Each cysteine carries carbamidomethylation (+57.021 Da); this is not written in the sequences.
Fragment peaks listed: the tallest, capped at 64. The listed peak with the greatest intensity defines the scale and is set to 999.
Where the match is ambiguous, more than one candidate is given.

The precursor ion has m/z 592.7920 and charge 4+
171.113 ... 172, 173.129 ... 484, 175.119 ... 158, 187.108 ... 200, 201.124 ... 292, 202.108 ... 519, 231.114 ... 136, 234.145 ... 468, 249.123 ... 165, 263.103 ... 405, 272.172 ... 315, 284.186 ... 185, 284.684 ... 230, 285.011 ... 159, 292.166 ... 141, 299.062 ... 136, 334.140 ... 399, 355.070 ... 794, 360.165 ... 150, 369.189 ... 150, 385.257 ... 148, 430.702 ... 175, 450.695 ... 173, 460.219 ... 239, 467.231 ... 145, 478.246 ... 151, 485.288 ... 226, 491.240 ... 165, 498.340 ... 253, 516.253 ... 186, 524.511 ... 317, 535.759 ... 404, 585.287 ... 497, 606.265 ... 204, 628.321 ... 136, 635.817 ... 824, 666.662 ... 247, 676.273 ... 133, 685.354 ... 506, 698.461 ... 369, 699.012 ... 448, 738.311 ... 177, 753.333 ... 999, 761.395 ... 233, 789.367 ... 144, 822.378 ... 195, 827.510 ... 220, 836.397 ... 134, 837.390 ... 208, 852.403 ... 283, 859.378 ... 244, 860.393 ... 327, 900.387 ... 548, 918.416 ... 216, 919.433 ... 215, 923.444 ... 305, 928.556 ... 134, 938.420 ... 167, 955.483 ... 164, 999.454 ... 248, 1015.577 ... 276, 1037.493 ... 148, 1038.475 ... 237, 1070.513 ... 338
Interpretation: YKSYGWDVVTVDGHDLEAVSK (confidence 99%)
Chemical formula: C107H158N26O35 | Error: +0.3 ppm | Intensity explained: 26% | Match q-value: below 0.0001 | Taxon: Ectocarpus siliculosus
Fragment assignments:
635.82 → y(12)(2+)
900.39 → b(7)
685.35 → y(13)(2+)
585.29 → y(11)(2+)
234.15 → y(2)
535.76 → y(10)(2+)
1070.51 → y(10)
999.45 → b(8)
761.40 → y(7)
450.70 → b(7)(2+)
955.48 → y(9)
478.25 → y(9)(2+)
292.17 → b(2)

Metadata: Sample species: Ectocarpus siliculosus. Sample details: strain: Ec32; material: histones from isolated nuclei; extract: acid-extracted histones, SDS-PAGE gel band, protease digest. The protease here was trypsin. MS2 spectra: HCD, acquired on Q Exactive HF-X.